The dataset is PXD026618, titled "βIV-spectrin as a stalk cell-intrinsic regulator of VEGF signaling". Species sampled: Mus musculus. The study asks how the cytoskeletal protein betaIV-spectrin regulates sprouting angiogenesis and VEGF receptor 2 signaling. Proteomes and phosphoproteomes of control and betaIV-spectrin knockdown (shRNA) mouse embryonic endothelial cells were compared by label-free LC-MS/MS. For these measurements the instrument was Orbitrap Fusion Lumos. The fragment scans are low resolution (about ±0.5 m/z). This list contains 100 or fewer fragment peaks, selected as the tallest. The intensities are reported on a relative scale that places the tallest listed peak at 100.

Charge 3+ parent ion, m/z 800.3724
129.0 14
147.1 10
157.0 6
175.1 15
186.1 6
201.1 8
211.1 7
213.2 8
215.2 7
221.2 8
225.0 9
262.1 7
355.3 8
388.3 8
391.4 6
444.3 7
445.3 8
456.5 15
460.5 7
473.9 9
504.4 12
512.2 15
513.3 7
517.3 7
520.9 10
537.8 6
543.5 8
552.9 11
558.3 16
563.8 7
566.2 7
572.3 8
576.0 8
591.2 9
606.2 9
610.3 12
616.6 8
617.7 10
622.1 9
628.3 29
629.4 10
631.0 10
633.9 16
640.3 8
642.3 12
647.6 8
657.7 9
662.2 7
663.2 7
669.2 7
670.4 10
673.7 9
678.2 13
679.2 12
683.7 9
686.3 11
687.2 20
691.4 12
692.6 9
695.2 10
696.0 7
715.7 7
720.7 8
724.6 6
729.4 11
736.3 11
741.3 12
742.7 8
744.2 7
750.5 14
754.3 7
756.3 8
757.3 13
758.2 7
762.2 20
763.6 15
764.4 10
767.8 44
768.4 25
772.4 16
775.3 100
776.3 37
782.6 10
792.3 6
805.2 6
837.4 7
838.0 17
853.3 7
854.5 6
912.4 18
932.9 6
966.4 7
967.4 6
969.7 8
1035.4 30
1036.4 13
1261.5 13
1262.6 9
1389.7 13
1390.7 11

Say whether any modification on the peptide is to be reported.
Yes, the following: phosphorylation on S9.

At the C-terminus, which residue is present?
R, that is, arginine.

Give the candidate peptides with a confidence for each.
1. EVQRDPQLS[+79.9663]PEQHPSSLSER: 99%

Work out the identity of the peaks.
y1-H2O = 157.0 | y1 = 175.1 | a2 = 201.1 | b2-H2O = 211.1 | y7++ = 388.3 | y9++ = 520.9 | y5 = 591.2 | b5 = 628.3 | b5 13C = 629.4 | y11++ = 633.9 | y6 = 678.2 | b12-H3PO4++ = 695.2 | b12++ = 744.2 | y7-H2O or y19+++ = 757.3 | precursor-H3PO4+++ = 767.8 | y7 = 775.3 | y7 13C = 776.3 | y15-H3PO4++ = 837.4 | y14++ = 838.0 | b7 = 853.3 | y8 = 912.4 | b8 = 966.4 | b9-H3PO4 = 1035.4 | b9-H3PO4 13C = 1036.4 | b11-H3PO4 = 1261.5 | b11-H3PO4 13C = 1262.6

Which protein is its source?
Cordon-bleu protein-like 1 (Cobll1, Q3UMF0), residues 985 to 1004.

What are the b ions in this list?
b5, b7, b8 and b12.

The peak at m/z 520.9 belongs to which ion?
The peak at m/z 520.9 is the ion y9++, which here means the last 9 residues (QHPSSLSER), charge 2+.